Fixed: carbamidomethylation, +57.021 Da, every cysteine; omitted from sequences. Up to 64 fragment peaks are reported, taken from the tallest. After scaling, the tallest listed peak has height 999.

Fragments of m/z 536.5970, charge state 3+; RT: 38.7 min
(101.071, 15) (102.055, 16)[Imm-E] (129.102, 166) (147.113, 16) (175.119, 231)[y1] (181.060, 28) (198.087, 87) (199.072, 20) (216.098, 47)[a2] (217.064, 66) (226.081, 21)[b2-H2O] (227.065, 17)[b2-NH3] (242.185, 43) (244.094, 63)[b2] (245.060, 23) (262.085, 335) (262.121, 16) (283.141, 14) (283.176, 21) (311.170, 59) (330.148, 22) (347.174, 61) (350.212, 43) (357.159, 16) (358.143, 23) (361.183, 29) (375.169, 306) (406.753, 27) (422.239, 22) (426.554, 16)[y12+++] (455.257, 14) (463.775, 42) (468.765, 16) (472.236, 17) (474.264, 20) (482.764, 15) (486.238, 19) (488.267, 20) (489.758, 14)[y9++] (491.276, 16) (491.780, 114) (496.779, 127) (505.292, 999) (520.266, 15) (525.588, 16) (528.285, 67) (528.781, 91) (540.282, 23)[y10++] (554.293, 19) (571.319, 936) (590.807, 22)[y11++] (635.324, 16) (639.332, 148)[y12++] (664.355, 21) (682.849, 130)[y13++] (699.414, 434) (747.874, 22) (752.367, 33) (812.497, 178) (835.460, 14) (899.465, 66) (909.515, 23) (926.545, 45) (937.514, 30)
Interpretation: NESPTTASRPFSASR
ID confidence: good, 90%
PTMs: none
Elemental formula: C66H106N22O25
Calculated monoisotopic mass: 1606.7699 Da
Mass error: -0.5 ppm
Bonds covered: 6 of 14
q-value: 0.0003
Observed mass: 1606.769 Da
Residues the ladder does not order: N1-E2, A7-S14
Probable co-eluting peptide: M(ox)NIKPLADR [z=2] - b2 262.085, y3 361.183, b3 375.169, y4 474.264, y5 571.319, y6 699.414, y7 812.497, b8 899.465, y8 926.545

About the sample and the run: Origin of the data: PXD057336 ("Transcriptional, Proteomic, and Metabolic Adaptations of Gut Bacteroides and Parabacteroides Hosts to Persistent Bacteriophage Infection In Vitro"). The protein sample was treated with trypsin for digestion. Fragmentation: HCD; instrument: Orbitrap Exploris 480.